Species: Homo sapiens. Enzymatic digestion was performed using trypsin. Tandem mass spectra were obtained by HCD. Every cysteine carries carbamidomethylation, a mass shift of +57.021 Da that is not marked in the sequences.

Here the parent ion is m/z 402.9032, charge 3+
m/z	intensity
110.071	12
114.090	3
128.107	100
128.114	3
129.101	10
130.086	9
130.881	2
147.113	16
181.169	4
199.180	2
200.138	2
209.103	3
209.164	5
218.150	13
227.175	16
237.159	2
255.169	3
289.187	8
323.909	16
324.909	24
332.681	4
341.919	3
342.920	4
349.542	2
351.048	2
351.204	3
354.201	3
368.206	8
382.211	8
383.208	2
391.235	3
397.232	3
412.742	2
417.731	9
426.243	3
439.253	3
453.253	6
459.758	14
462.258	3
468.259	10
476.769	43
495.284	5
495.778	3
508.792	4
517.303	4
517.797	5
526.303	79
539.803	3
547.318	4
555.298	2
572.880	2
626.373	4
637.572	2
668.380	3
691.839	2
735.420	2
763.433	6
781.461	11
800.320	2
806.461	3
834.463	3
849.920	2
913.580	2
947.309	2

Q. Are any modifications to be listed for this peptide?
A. Yes, specifically acetylation on the N-terminus.

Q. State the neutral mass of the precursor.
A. 1205.688 Da = 3 × (m/z − 1.00728).

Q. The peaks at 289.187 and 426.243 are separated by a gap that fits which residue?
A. The residue matching the gap of 137.056 is histidine (H), residue mass 137.059.

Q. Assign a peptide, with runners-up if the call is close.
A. [+42.0106]-LVQRLEHAAK
Probability: 0.99

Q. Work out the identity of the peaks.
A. 110.071 = H immonium, 128.107 = a1, 129.101 = y1-H2O, 130.086 = y1-NH3, 147.113 = y1, 200.138 = y2-H2O, 209.103 = internal HA, 218.150 = y2, 227.175 = a2, 237.159 = b2-H2O, 255.169 = b2, 289.187 = y3, 351.204 = y9^3, 391.235 = b6^2, 397.232 = precursor-NH3^3, 412.742 = y7^2, 426.243 = y4, 459.758 = b7^2, 468.259 = y8-NH3^2, 476.769 = y8^2, 495.284 = b8^2, 517.303 = y9-H2O^2, 517.797 = y9-NH3^2, 526.303 = y9^2, 555.298 = y5, 668.380 = y6, 763.433 = b6-H2O, 781.461 = b6, 806.461 = y7-H2O